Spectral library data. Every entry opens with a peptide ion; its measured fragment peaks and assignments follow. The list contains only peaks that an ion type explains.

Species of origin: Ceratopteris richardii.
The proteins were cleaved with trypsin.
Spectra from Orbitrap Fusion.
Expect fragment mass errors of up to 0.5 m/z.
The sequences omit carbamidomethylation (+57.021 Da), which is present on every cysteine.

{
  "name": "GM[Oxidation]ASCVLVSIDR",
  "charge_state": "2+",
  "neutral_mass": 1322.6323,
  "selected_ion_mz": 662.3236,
  "peaks": [[403.18, 116, "y3"], [490.30, 999, "y4"], [491.34, 226, "y4 isotope"], [589.24, 177, "y5"], [653.34, 919, "parent-H2O++"], [702.38, 141, "y6"], [717.23, 166, "b7-H2O"], [735.29, 155, "b7"], [834.36, 427, "b8"], [835.43, 276, "b8 isotope"], [921.41, 108, "b9"], [961.45, 141, "y8"], [1016.48, 89, "b10-H2O"], [1048.56, 101, "y9"]]
}
Estimated confidence: 99%